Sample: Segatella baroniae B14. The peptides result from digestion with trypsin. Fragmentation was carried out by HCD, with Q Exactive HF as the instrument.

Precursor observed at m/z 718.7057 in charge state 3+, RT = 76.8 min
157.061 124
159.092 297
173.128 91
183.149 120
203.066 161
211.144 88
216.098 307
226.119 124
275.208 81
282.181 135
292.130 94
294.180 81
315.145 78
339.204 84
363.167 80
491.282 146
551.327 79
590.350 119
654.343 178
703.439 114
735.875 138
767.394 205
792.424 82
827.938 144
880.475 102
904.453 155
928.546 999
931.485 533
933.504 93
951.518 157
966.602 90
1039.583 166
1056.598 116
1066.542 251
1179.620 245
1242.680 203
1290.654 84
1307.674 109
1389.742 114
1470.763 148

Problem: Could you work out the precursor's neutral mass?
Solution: Applying (m/z − 1.00728) × 3 yields 2153.095 Da.

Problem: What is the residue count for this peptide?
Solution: It contains 19 residues.

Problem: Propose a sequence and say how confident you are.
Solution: SDSPLAIYQLDALTDKEFK
Match confidence: confident

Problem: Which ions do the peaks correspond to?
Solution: 294.180 is y2; 551.327 is y4; 767.394 is y6; 880.475 is y7; 951.518 is y8; 1066.542 is y9; 1179.620 is y10; 1307.674 is y11; 654.343 is y11++; 1470.763 is y12; 735.875 is y12++; 792.424 is y13++; 827.938 is y14++; 203.066 is b2; 933.504 is y8-H2O; 1290.654 is y11-NH3; 282.181 is internal PLA

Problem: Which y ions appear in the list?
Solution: y2, y4, y6, y7, y8, y9, y10, y11, y12, y13 and y14.

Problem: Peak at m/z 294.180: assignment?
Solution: Assignment for m/z 294.180: y2, i.e. the last 2 residues (FK), charge 1+.